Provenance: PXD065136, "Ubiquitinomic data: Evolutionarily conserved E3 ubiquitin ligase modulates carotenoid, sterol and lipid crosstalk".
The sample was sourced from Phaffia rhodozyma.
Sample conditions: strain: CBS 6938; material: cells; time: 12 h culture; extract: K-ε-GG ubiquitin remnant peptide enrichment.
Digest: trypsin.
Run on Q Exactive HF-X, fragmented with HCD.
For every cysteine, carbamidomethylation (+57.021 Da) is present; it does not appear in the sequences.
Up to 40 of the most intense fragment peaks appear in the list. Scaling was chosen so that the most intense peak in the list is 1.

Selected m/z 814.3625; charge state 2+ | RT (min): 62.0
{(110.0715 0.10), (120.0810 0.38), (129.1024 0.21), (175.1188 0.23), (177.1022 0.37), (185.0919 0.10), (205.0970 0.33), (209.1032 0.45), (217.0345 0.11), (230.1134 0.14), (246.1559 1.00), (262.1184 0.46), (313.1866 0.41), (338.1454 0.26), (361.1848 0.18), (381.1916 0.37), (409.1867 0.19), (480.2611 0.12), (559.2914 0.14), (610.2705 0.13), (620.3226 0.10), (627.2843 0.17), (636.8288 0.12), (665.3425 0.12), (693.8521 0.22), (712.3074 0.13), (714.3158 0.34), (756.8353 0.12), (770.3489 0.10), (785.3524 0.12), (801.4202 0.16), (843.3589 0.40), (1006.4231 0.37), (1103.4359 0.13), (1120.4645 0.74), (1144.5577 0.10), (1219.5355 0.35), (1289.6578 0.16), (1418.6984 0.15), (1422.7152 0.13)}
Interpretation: GFGFVNYESHEDAR
Match confidence: high
Mods: none
Calculated monoisotopic mass: 1626.7063 Da
Matched intensity: 63%
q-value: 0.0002
Protein's organism: Phaffia rhodozyma
Precursor neutral mass: 1626.710 Da
Residues whose order the peaks leave open: G1-F2, H10-E11
Interpreted peaks:
{(110.0715 0.10) = imm(H), (120.0810 0.38) = imm(F), (129.1024 0.21) = none, (175.1188 0.23) = y_1, (177.1022 0.37) = a_2, (185.0919 0.10) = none, (205.0970 0.33) = b_2, (209.1032 0.45) = none, (217.0345 0.11) = none, (230.1134 0.14) = none, (246.1559 1.00) = y_2, (262.1184 0.46) = b_3, (313.1866 0.41) = none, (338.1454 0.26) = none, (361.1848 0.18) = y_3, (381.1916 0.37) = a_4, (409.1867 0.19) = b_4, (480.2611 0.12) = none, (559.2914 0.14) = none, (610.2705 0.13) = y_10^2, (620.3226 0.10) = none, (627.2843 0.17) = y_5, (636.8288 0.12) = none, (665.3425 0.12) = none, (693.8521 0.22) = none, (712.3074 0.13) = none, (714.3158 0.34) = y_6, (756.8353 0.12) = none, (770.3489 0.10) = none, (785.3524 0.12) = none, (801.4202 0.16) = none, (843.3589 0.40) = y_7, (1006.4231 0.37) = y_8, (1103.4359 0.13) = y_9-NH3, (1120.4645 0.74) = y_9, (1144.5577 0.10) = none, (1219.5355 0.35) = y_10, (1289.6578 0.16) = none, (1418.6984 0.15) = none, (1422.7152 0.13) = none}